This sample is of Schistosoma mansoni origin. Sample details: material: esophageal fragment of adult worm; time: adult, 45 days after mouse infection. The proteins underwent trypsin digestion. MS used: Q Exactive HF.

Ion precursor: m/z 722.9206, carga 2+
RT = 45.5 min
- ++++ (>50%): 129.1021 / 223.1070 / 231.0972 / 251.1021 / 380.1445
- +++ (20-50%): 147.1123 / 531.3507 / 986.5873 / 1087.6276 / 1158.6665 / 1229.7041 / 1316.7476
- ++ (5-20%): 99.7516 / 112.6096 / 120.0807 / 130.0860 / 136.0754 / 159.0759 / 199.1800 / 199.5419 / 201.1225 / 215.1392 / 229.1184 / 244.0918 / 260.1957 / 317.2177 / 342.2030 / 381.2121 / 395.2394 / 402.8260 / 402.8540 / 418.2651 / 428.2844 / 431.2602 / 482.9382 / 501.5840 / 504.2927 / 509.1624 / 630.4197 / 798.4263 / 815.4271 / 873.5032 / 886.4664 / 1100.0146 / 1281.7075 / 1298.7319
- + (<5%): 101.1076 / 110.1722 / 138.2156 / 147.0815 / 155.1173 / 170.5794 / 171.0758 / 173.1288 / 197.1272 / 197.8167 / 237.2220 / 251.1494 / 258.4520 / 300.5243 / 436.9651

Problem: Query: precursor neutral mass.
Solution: Taking the proton mass 1.00728 off the m/z and then multiplying by 2 gives 1443.827 Da.

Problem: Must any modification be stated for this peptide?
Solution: None.

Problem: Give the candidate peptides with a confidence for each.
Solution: {"KSAATLNEVITGIK": "99%"}

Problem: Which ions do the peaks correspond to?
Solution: 101.1076 = a1; 129.1021 = y1-H2O; 130.0860 = y1-NH3; 147.1123 = y1; 260.1957 = y2; 317.2177 = y3; 342.2030 = EVI internal; 418.2651 = y4; 531.3507 = y5; 630.4197 = y6; 815.4271 = b8; 873.5032 = y8; 986.5873 = y9; 1087.6276 = y10; 1158.6665 = y11; 1229.7041 = y12; 1281.7075 = b13-NH3; 1298.7319 = b13; 1316.7476 = y13

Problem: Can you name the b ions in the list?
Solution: b8 and b13.

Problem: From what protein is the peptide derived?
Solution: L-lactate dehydrogenase (G4VQZ5), residues 318 to 331.

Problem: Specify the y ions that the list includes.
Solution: y1, y2, y3, y4, y5, y6, y8, y9, y10, y11, y12 and y13.